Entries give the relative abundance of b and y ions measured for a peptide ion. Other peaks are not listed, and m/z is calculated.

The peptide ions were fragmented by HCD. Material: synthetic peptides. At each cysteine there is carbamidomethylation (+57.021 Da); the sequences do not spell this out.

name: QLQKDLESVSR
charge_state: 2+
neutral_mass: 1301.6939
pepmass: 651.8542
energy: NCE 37
Mz: [175.1190, 242.1499, 262.1510, 361.2194, 370.2085, 448.2514, 467.2536, 577.2940, 690.3781, 805.4050, 933.5000, 1061.5586, 1174.6426]
int: [0.26, 0.18, 0.11, 0.06, 0.08, 0.46, 0.12, 0.35, 0.89, 1.00, 0.71, 0.57, 0.02]
label: ["y1", "b2", "y2", "y3", "b3", "y4", "y8++", "y5", "y6", "y7", "y8", "y9", "y10"]

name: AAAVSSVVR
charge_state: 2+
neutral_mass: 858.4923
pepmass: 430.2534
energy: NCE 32
Mz: [143.0815, 175.1190, 214.1186, 230.6475, 274.1874, 313.1870, 323.6978, 359.2163, 373.2558, 394.7349, 400.2191, 460.2878, 547.3198, 646.3882, 717.4254, 788.4625]
int: [0.50, 0.11, 0.43, 0.01, 0.03, 0.02, 0.01, 0.01, 0.04, 0.01, 0.01, 0.16, 1.00, 0.34, 0.40, 0.03]
label: ["b2", "y1", "b3", "y4++", "y2", "b4", "y6++", "y7++", "y3", "y8++", "b5", "y4", "y5", "y6", "y7", "y8"]

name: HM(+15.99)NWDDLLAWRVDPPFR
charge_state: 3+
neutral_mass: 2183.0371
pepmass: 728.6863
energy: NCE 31
Mz: [175.1190, 285.1016, 399.1445, 516.2929, 521.2266, 572.3065, 585.2238, 628.8486, 631.3198, 685.3906, 700.2508, 727.8353, 730.3882, 742.9041, 800.4175, 815.2777, 834.8830, 883.4094, 893.4572, 928.3618, 950.4786, 1023.9963, 1041.4458, 1112.4829]
int: [0.04, 0.09, 0.01, 1.00, 0.01, 0.01, 0.01, 0.01, 0.01, 0.06, 0.01, 0.01, 0.01, 0.02, 0.02, 0.03, 0.43, 0.01, 0.02, 0.01, 0.08, 0.04, 0.01, 0.01]
label: ["y1", "b2", "b3", "y4", "b8++", "y9++", "b4", "y10++", "y5", "y11++", "b5", "b11++", "y6", "y12++", "y13++", "b6", "b13++", "b14++", "y14++", "b7", "y15++", "y16++", "b8", "b9"]

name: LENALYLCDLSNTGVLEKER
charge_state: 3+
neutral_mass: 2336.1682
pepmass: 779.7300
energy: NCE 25
Mz: [175.1190, 243.1339, 304.1616, 337.6952, 357.1768, 415.7402, 428.2140, 432.2565, 466.2640, 523.2855, 541.2980, 561.2991, 566.8015, 623.3435, 674.3832, 680.8570, 704.3614, 760.8723, 773.4516, 817.4143, 830.4730, 898.9460, 931.5208, 955.4880, 991.0066, 1045.5636, 1048.0281, 1092.5031, 1112.5493, 1132.5957, 1245.6797, 1360.7067, 1520.7373, 1633.8214]
int: [0.04, 0.47, 0.02, 0.01, 0.25, 0.01, 0.37, 0.05, 0.01, 0.03, 0.16, 0.04, 0.03, 0.05, 0.06, 0.08, 0.06, 0.37, 0.01, 0.56, 0.05, 1.00, 0.03, 0.47, 0.18, 0.03, 0.46, 0.01, 0.07, 0.05, 0.02, 0.02, 0.02, 0.01]
label: ["y1", "b2", "y2", "y5++", "b3", "y7++", "b4", "y3", "y8++", "y9++", "b5", "y4", "y10++", "y11++", "y5", "y12++", "b6", "y13++", "y6", "y14++", "y7", "y15++", "y8", "y16++", "y17++", "y9", "y18++", "b9", "y19++", "y10", "y11", "y12", "y13", "y14"]

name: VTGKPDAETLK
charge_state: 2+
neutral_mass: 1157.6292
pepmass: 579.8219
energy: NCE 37
Mz: [147.1128, 201.1234, 258.1448, 260.1969, 361.2445, 386.2398, 387.2056, 451.2531, 490.2871, 530.2877, 561.3243, 669.3566, 676.3512, 773.4039, 798.3992, 899.4469, 901.4989, 958.5204, 1059.5681]
int: [0.19, 0.10, 0.03, 0.07, 0.12, 0.02, 0.05, 0.05, 0.04, 0.11, 0.20, 0.02, 0.05, 1.00, 0.04, 0.04, 0.03, 0.16, 0.06]
label: ["y1", "b2", "b3", "y2", "y3", "b4", "y7++", "y8++", "y4", "y10++", "y5", "b7", "y6", "y7", "b8", "b9", "y8", "y9", "y10"]